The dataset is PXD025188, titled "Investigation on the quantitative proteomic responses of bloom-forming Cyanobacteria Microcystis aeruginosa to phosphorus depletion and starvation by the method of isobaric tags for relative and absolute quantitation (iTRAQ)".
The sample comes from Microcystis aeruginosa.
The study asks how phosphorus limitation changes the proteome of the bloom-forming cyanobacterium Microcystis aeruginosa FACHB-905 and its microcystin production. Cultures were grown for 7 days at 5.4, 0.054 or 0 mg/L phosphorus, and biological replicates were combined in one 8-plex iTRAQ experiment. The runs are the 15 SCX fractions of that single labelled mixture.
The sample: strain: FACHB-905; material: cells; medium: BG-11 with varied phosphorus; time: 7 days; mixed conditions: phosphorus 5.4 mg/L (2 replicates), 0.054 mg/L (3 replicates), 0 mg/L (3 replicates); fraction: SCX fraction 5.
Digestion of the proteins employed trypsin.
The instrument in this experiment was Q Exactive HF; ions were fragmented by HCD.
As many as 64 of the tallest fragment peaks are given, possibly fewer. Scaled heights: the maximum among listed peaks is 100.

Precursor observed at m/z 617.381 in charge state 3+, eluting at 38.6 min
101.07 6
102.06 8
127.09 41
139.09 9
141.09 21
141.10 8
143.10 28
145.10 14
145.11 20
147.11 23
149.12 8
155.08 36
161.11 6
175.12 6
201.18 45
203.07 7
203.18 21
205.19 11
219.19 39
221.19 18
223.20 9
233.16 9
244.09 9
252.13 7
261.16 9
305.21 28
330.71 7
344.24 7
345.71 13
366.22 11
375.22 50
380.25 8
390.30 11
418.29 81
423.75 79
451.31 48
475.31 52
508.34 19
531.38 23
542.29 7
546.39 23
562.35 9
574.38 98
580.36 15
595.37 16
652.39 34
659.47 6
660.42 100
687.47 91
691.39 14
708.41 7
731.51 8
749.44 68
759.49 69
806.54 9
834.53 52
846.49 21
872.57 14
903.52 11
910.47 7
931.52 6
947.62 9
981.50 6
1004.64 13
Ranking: {"[iTRAQ8plex]-IGVIFLGPPGSGK[iTRAQ8plex]": "almost certain"}
Molecular formula: C73[13C]14H144N20[15N]2O21; Calculated monoisotopic mass: 1849.1287 Da; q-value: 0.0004; Organism: Microcystis aeruginosa
Fragment ions: [(127.09, "int. GP-CO"), (155.08, "int. GP"), (233.16, "int. IF-CO"), (252.13, "int. GPP"), (261.16, "int. IF"), (305.21, "cleaved tag"), (366.22, "y5-H2O++"), (375.22, "y5++"), (390.30, "a1+"), (418.29, "b1+"), (423.75, "y6++"), (451.31, "y1+"), (475.31, "b2+"), (508.34, "y2+"), (546.39, "a3+"), (574.38, "b3+"), (595.37, "y3+"), (652.39, "y4+"), (659.47, "a4+"), (687.47, "b4+"), (708.41, "y12-NH3++"), (749.44, "y5+"), (806.54, "a5+"), (834.53, "b5+"), (846.49, "y6+"), (903.52, "y7+"), (947.62, "b6+"), (1004.64, "b7+")]